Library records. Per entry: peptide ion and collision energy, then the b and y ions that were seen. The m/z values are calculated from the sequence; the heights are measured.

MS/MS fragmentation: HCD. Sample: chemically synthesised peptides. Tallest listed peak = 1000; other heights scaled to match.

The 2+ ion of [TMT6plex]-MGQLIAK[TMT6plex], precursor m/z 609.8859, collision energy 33
> (858.561, 520) [y6]
> (843.496, 300) [b6]
> (772.459, 470) [b5]
> (673.481, 440) [y4]
> (659.375, 610) [b4]
> (560.397, 640) [y3]
> (546.291, 520) [b3]
> (447.313, 840) [y2]
> (418.232, 190) [b2]
> (376.276, 1000) [y1]
> (361.211, 520) [b1]

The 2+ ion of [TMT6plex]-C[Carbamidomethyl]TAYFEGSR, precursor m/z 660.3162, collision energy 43
> (1058.481, 20) [b7]
> (1001.460, 40) [b6]
> (930.432, 110) [y8]
> (872.417, 140) [b5]
> (829.384, 90) [y7]
> (758.347, 70) [y6]
> (725.349, 630) [b4]
> (595.283, 90) [y5]
> (562.286, 760) [b3]
> (491.249, 370) [b2]
> (448.215, 110) [y4]
> (390.201, 480) [b1]
> (319.172, 730) [y3]
> (298.145, 40) [y5^2]
> (262.151, 90) [y2]
> (175.119, 1000) [y1]

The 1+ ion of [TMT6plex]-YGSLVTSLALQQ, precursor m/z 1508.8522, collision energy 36
> (1362.783, 30) [b11]
> (1234.724, 100) [b10]
> (1121.640, 440) [b9]
> (1050.603, 360) [b8]
> (937.519, 550) [b7]
> (850.487, 450) [b6]
> (749.440, 770) [b5]
> (650.371, 1000) [b4]
> (537.287, 690) [b3]
> (450.255, 170) [b2]
> (393.234, 230) [b1]
> (147.076, 20) [y1]

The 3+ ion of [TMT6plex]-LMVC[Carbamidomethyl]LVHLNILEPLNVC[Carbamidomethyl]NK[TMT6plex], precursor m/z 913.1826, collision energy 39
> (1315.724, 70) [y9]
> (1202.640, 120) [y8]
> (1082.605, 120) [b7]
> (1073.598, 550) [y7]
> (946.535, 330) [y14^2]
> (945.546, 1000) [b6]
> (863.461, 150) [y5]
> (846.478, 710) [b5]
> (832.975, 80) [b12^2]
> (733.394, 340) [b4]
> (711.912, 230) [b10^2]
> (655.370, 850) [b9^2]
> (650.349, 360) [y3]
> (598.348, 320) [b8^2]
> (573.363, 150) [b3]
> (541.806, 820) [b7^2]
> (490.319, 140) [y2]
> (474.295, 130) [b2]
> (376.276, 370) [y1]
> (343.254, 230) [b1]

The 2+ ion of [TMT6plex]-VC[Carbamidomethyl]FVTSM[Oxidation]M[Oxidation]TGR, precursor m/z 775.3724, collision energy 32
> (1375.626, 40) [b10]
> (1221.506, 120) [y10]
> (1070.521, 110) [b7]
> (923.486, 290) [b6]
> (914.407, 40) [y8]
> (836.454, 440) [b5]
> (815.339, 60) [y7]
> (735.406, 750) [b4]
> (636.338, 390) [b3]
> (489.269, 420) [b2]
> (480.223, 60) [y4]
> (333.188, 190) [y3]
> (329.239, 1000) [b1]
> (232.140, 250) [y2]
> (175.119, 430) [y1]

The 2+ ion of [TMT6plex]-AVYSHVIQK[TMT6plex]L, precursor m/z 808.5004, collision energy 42
> (1315.794, 40) [y9]
> (1216.725, 70) [y8]
> (1127.641, 110) [b8]
> (1053.662, 100) [y7]
> (999.582, 140) [b7]
> (966.630, 130) [y6]
> (886.498, 470) [b6]
> (829.571, 230) [y5]
> (787.430, 850) [b5]
> (742.953, 70) [b9^2]
> (730.502, 570) [y4]
> (650.371, 630) [b4]
> (617.418, 500) [y3]
> (563.339, 510) [b3]
> (489.360, 330) [y2]
> (443.753, 40) [b6^2]
> (400.276, 820) [b2]
> (394.219, 110) [b5^2]
> (301.207, 1000) [b1]

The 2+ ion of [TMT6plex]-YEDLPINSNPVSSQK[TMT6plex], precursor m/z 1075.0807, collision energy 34
> (1512.858, 20) [y12]
> (1399.774, 80) [y11]
> (1275.642, 40) [b9]
> (1189.637, 40) [y9]
> (1161.599, 10) [b8]
> (1075.594, 1000) [y8]
> (1074.567, 20) [b7]
> (988.562, 30) [y7]
> (960.524, 50) [b6]
> (874.520, 180) [y6]
> (847.440, 40) [b5]
> (750.387, 250) [b4]
> (700.391, 10) [y11^2]
> (678.398, 150) [y4]
> (637.303, 580) [b3]
> (591.366, 80) [y3]
> (522.276, 80) [b2]
> (504.334, 50) [y2]
> (393.234, 70) [b1]
> (376.276, 110) [y1]

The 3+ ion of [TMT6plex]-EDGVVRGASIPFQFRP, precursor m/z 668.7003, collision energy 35
> (1119.595, 167) [y10]
> (793.430, 500) [b13^2]
> (791.420, 1000) [y6]
> (765.931, 833) [y14^2]
> (729.398, 667) [b5]
> (694.367, 167) [y5]
> (655.867, 167) [b11^2]
> (630.330, 1000) [b4]
> (607.341, 833) [b10^2]
> (550.799, 333) [b9^2]
> (474.240, 833) [b2]
> (443.253, 333) [b6^2]
> (396.214, 167) [y6^2]
> (359.213, 167) [b1]
> (116.071, 167) [y1]

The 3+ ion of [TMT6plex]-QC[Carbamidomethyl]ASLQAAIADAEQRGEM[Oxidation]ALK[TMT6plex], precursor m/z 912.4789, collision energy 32
> (1358.694, 428) [b11]
> (1189.604, 286) [y20^2]
> (1172.630, 143) [b9]
> (1059.545, 286) [b8]
> (1015.002, 286) [b17^2]
> (988.508, 143) [b7]
> (917.471, 286) [b6]
> (789.413, 143) [b5]
> (689.372, 1000) [y10^2]
> (676.329, 143) [b4]
> (589.332, 428) [y8^2]
> (518.259, 143) [b2]
> (489.360, 143) [y2]
> (376.276, 571) [y1]
> (358.229, 428) [b1]

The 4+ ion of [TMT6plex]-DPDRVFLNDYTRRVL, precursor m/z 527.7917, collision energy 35
> (698.391, 78) [y11^2]
> (651.338, 433) [b9^2]
> (648.857, 122) [y10^2]
> (626.666, 11) [b13^3]
> (593.825, 78) [b8^2]
> (588.657, 1000) [y14^3]
> (575.322, 78) [y9^2]
> (557.277, 144) [b3]
> (536.803, 67) [b7^2]
> (518.780, 44) [y8^2]
> (517.963, 278) [y12^3]
> (480.261, 144) [b6^2]
> (442.250, 22) [b2]
> (406.727, 22) [b5^2]
> (404.245, 544) [y6^2]
> (387.271, 11) [y3]
> (357.193, 67) [b4^2]
> (345.197, 911) [b1]